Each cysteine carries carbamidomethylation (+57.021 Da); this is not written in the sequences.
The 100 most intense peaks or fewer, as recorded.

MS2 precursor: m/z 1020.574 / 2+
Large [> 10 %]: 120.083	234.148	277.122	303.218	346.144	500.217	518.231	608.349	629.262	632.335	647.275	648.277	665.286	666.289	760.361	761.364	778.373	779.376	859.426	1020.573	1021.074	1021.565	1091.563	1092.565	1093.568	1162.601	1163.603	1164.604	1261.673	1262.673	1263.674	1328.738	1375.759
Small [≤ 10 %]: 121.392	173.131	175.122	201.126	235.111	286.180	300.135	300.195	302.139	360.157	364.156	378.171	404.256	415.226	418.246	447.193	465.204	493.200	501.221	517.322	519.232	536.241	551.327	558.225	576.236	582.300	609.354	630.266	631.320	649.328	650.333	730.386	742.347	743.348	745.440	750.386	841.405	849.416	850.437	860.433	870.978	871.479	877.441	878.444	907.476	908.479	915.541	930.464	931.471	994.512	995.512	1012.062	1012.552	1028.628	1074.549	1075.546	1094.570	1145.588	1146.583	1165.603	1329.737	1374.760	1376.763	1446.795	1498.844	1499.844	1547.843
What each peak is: 175.122 [y1 +R]; 303.218 [y2 +K]; 418.246 [y3 +D]; 517.322 [y4 +V]; 915.541 [y8]; 1028.628 [y9 +L]; 1328.738 [y12 +GNE]; 1498.844 [y14 +GI]; 870.978 [y16^2 +NQ]; 201.126 [b2 +SL]; 300.195 [b3 +V]; 582.300 [b6-NH3]; 994.512 [b10-H2O]; 173.131 [a2]; 1012.062 [p-NH3^2]; 1020.573 [p^2]; 871.479 [y16^2 M+1]; 995.512 [b10-H2O M+1]; 1021.074 [p^2 M+1]; 1329.737 [y12 M+1]; 1499.844 [y14 M+1]
Sequence: SLVNQGIGNELGIIDVDKR
Confidence: good
Elemental formula: C87H150N26O30
Calculated monoisotopic mass: 2039.1011 Da
Cleavages seen: 10 of 18
Protein match: L-lactate dehydrogenase (ldh, A0A2X0QQL6)
Measured neutral mass: 2039.133 Da

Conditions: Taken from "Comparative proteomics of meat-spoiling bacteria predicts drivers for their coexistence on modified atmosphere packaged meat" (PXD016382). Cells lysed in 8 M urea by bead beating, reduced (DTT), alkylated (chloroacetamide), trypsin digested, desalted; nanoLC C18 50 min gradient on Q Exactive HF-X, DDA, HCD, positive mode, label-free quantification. Sample details: material: bacterial cells; medium: meat simulation medium; time: exponential growth phase. The enzyme used for digestion was trypsin. Fragment spectra were generated by HCD and measured on Q Exactive HF-X.